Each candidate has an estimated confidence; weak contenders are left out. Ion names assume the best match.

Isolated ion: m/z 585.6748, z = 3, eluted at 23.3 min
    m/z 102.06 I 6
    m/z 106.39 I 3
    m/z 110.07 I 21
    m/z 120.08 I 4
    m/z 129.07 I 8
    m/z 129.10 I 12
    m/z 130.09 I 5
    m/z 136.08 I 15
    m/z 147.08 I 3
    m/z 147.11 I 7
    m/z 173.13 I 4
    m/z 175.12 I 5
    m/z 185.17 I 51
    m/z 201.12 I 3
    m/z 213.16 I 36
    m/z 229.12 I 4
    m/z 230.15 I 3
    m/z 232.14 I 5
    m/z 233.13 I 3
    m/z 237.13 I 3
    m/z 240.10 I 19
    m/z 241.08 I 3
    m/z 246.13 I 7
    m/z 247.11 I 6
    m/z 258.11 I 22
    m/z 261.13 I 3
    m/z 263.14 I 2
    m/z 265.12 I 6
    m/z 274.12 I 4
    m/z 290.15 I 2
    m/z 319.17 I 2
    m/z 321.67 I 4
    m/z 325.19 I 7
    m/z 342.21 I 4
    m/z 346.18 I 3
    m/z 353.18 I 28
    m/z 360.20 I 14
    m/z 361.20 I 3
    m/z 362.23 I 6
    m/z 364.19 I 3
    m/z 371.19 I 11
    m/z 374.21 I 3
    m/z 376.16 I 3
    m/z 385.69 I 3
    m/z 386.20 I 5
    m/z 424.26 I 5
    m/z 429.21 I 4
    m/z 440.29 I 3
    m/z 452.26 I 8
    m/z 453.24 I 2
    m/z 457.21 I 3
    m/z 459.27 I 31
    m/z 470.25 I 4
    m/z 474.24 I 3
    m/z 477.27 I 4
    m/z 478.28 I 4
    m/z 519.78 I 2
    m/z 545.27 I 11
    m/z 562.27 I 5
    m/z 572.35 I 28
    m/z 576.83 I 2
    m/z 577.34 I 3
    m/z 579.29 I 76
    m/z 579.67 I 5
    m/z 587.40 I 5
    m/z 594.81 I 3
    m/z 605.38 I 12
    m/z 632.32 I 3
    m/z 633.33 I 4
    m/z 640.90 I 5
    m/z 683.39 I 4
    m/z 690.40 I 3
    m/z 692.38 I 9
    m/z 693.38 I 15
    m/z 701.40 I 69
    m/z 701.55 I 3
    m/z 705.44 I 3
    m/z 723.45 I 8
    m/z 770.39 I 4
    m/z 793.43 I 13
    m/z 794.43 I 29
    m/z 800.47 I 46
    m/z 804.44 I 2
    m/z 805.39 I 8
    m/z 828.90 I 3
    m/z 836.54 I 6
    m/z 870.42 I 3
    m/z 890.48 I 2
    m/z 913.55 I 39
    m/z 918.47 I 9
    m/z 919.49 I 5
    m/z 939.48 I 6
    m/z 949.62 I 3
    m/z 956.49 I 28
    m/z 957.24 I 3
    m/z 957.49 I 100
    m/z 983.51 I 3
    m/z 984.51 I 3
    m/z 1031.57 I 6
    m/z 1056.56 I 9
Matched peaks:
ion	m/z
y1	147.11
y6	723.45
y6++	362.23
y7	836.54
y8	949.62
y10++	605.38
y11++	640.90
b3	376.16
y1-H2O	129.10
y1-NH3	130.09
y6-H2O	705.44
b4-H2O	457.21
a2	247.11
prec-H2O+++	579.67
imm. H	110.07
imm. Y	136.08
Candidates, best first:
  (pyro)-QYTVAPYLIHPLTKK - 90%
Chemical formula: C85H131N19O21; Monoisotopic mass: 1753.9767 Da; Error: +14.7 ppm; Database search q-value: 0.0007; From protein: Dimethyl sulfoxide reductase DmsA (DEACI_1722, A0A8S0WHC7); Taxon: Acididesulfobacillus acetoxydans; Precursor neutral mass: 1754.003 Da
Likely co-fragmented peptide: EQLVEIVQGR/2 at m/z 585.83, with y1 175.12, y2 232.14, b2 258.11, b3 371.19, y4 459.27, y5 572.35, y6 701.40, y7 800.47, y8 913.55

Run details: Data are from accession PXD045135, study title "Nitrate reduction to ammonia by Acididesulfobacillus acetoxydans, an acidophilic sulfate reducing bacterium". Organism: Acididesulfobacillus acetoxydans. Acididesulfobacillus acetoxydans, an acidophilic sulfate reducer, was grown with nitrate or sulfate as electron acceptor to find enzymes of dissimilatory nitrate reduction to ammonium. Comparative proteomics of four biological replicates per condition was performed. Experimental condition: strain: DSM 29876; material: cells; medium: anoxic basal medium with glycerol and yeast extract; time: mid-exponential phase; treatment: nitrate as electron acceptor (20 mM nitrate). Enzymatic digestion was performed using trypsin. The measurements used Orbitrap Exploris 480 as the mass spectrometer and HCD for fragmentation.